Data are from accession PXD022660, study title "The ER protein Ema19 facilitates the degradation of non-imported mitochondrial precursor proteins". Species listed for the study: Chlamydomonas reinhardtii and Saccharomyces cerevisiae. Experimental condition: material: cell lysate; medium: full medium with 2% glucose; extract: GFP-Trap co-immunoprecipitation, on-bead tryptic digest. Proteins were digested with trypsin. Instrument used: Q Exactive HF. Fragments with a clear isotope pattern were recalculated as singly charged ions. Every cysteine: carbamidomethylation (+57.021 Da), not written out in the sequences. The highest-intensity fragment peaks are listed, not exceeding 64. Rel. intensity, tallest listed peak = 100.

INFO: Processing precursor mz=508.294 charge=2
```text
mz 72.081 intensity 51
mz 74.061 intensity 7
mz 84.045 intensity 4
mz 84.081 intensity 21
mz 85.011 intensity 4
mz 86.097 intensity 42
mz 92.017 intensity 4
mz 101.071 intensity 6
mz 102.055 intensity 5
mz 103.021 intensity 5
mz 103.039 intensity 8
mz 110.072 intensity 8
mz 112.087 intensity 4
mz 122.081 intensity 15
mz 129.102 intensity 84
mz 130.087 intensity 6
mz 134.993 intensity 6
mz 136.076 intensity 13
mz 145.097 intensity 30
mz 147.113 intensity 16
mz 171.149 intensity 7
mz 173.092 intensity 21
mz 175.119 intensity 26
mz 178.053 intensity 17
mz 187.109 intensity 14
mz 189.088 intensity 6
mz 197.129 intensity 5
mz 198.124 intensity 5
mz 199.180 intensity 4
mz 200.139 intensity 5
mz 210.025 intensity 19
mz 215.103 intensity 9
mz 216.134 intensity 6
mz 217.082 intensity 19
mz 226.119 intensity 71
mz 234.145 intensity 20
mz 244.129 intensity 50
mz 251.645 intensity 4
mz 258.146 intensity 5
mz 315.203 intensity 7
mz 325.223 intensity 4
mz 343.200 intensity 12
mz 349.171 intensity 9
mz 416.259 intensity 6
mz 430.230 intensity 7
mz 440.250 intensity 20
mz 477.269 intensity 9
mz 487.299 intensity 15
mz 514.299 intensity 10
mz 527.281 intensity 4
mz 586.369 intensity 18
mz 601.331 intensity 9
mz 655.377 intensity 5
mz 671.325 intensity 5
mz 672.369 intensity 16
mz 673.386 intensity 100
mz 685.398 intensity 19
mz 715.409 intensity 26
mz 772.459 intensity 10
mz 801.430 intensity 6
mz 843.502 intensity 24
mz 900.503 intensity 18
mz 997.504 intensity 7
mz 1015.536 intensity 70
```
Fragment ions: 673.386 (y(6)), 129.102 (y(1)-H2O), 226.119 (b(3)-H2O), 72.081 (Imm-V), 244.129 (b(3)), 84.081 (Imm-K-NH3), 440.250 (b(5)), 234.145 (y(2)), 147.113 (y(1)), 343.200 (b(4)), 772.459 (y(7)), 477.269 (y(4)), 349.171 (y(3)), 430.230 (int VKDS), 315.203 (a(4)), 216.134 (a(3)), 130.087 (y(1)-NH3), 655.377 (y(6)-H2O), 527.281 (int PVKDS), 325.223 (int PVK)
Hits:
#1 GSVVPVKDSK - almost certain, 99%
Modifications: none | Backbone bonds with an ion: 7 of 9 | Measured neutral mass: 1014.573 Da | Order taken from the database: G1-V3